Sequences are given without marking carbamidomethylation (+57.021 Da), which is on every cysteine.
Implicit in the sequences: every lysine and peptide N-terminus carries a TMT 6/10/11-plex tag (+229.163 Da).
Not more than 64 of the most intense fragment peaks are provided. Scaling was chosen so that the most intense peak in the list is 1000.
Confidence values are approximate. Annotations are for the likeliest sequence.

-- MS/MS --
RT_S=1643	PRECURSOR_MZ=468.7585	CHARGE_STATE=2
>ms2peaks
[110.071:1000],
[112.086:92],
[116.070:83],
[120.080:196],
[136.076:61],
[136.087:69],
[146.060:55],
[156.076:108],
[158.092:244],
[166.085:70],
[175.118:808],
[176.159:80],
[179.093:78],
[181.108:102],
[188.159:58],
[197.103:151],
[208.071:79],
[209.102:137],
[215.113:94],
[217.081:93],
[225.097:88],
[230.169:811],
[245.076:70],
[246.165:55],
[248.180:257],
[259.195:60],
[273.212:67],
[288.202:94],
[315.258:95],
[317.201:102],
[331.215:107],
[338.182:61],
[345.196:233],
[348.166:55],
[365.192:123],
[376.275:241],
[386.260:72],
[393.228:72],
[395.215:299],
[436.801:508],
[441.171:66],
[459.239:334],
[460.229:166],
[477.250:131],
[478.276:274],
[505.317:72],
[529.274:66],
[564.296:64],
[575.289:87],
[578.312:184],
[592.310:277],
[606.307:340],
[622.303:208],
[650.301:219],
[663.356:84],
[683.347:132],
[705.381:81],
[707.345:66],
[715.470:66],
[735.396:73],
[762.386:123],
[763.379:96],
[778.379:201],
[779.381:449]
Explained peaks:
175.12 → y1 +R
478.28 → y4 +FVG
345.20 → b1 +D
459.24 → b3 +GG
606.31 → b4 +F
705.38 → b5 +V
158.09 → y1-NH3
215.11 → y2-NH3
575.29 → y6-NH3
317.20 → a1
578.31 → a4
112.09 → imm R-NH3
120.08 → imm F
230.17 → tag ion
Candidate: DGGFVGR
Estimated probability: 0.95
PTMs: only the fixed ones
Backbone bonds with an ion: 5 of 6
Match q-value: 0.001
Species: Mus musculus

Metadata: The study covers Homo sapiens and Mus musculus. Sample conditions: method: TMT isobaric labelling, high pH reversed-phase fractionation, nanoLC-MS/MS DDA; fraction: fraction 7. Enzymatic digestion was performed using trypsin. Fragmentation was done with HCD.